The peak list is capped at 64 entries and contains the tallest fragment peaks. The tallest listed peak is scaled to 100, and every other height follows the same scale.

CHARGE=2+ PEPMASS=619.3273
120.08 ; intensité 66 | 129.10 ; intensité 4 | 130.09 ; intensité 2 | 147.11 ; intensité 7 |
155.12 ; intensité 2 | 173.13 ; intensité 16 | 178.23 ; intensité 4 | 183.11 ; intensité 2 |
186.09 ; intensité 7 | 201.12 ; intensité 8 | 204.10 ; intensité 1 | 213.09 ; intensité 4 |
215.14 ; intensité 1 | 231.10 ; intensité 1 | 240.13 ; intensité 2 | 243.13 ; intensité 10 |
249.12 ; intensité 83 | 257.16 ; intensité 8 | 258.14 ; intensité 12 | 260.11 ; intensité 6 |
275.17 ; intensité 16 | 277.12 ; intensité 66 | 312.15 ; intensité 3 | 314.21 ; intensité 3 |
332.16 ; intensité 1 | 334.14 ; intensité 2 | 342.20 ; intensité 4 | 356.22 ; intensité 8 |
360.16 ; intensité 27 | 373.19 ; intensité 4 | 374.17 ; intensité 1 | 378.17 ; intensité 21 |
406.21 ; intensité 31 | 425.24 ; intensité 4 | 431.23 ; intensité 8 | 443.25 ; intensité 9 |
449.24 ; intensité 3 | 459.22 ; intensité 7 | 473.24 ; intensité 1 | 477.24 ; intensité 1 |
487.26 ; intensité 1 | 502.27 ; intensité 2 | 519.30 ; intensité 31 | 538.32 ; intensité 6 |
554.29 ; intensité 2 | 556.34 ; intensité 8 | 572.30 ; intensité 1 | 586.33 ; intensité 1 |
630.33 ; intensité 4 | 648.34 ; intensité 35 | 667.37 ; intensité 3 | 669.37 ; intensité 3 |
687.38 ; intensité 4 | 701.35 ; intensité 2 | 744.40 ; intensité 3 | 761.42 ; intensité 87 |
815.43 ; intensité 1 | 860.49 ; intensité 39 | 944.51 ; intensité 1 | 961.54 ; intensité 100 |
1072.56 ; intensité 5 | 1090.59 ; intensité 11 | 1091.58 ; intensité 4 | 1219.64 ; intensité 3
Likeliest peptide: FETVLELMQK, probability 99%
Modified residues: none
Chemical formula: C56H92N12O17S
Theoretical neutral mass: 1236.6424 Da
Error: -1.9 ppm
Explained intensity: 90%
Bonds covered: 9 of 9
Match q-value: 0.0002
Protein's organism: Trichoplusia ni
Observed mass: 1236.640 Da
Order not shown by the fragments: none
Peak labels: 961.54 y8; 761.42 y6; 249.12 a2; 277.12 b2; 120.08 immonium F; 860.49 y7; 648.34 y5; 519.30 y4; 406.21 y3; 360.16 b3-H2O; 378.17 b3; 173.13 internal TV-CO; 275.17 y2; 258.14 y2-NH3; 1090.59 y9; 243.13 internal LE; 443.25 internal ETVL; 257.16 y2-H2O; 201.12 internal TV; 356.22 internal LEL; 147.11 y1; 459.22 b4-H2O; 260.11 internal MQ; 129.10 y1-H2O; 342.20 internal VLE; 373.19 internal LMQ; 630.33 y5-H2O; 314.21 internal TVL; 744.40 y6-NH3; 449.24 a4; 183.11 internal TV-H2O; 130.09 y1-NH3; 701.35 b6-H2O; 502.27 y4-NH3; 487.26 internal LELM; 944.51 y8-NH3; 215.14 internal LE-CO; 572.30 b5-H2O; 374.17 internal ELM; 477.24 b4

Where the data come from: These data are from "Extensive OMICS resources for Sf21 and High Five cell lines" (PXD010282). The study's record names Spodoptera frugiperda and Trichoplusia ni. The sample: strain: High Five; material: cells; extract: tryptic peptides, high pH reversed-phase prefractionated; method: MaxQuant Andromeda peak list, HCD FTMS. Proteolysis: trypsin. Charge deconvolution was applied to those fragments whose charge was readable.